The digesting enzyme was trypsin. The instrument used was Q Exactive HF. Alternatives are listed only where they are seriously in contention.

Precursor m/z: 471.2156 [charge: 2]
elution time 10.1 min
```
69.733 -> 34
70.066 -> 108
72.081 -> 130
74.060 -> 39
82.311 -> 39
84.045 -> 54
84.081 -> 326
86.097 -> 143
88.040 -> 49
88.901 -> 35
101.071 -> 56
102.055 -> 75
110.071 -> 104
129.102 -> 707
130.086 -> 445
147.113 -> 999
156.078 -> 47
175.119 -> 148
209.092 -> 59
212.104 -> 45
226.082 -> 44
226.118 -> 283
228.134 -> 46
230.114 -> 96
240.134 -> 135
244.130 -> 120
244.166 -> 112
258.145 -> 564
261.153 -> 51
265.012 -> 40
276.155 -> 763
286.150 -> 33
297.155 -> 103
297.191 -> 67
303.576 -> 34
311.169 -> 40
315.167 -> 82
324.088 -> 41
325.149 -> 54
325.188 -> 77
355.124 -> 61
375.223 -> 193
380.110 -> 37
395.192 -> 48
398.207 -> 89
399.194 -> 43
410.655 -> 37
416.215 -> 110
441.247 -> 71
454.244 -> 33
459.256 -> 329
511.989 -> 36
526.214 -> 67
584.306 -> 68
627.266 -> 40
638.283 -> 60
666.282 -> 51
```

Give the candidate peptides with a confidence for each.
DKATC[Trioxidation]VEK, high, 90%

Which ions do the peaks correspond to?
y1 = 147.113; y2 = 276.155; y3 = 375.223; y4 = 526.214; y5 = 627.266; b2 = 244.130; b3 = 315.167; b4 = 416.215; b6 = 666.282; y1-18 = 129.102; y1-17 = 130.086; y2-18 = 258.145; b2-18 = 226.118; b3-18 = 297.155; b4-18 = 398.207; a1 = 88.040; a6 = 638.283; int. ATC[Trioxidation] = 324.088; int. C[Trioxidation]VE = 380.110; imm(V) = 72.081; imm(T) = 74.060; imm(E-18) = 84.045; imm(K-17) = 84.081; imm(E) = 102.055

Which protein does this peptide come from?
Serotransferrin (TF, Q29443), residues 618 to 625.

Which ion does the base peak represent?
The ion y1 accounts for m/z 147.113: the last residue (K), charge 1+.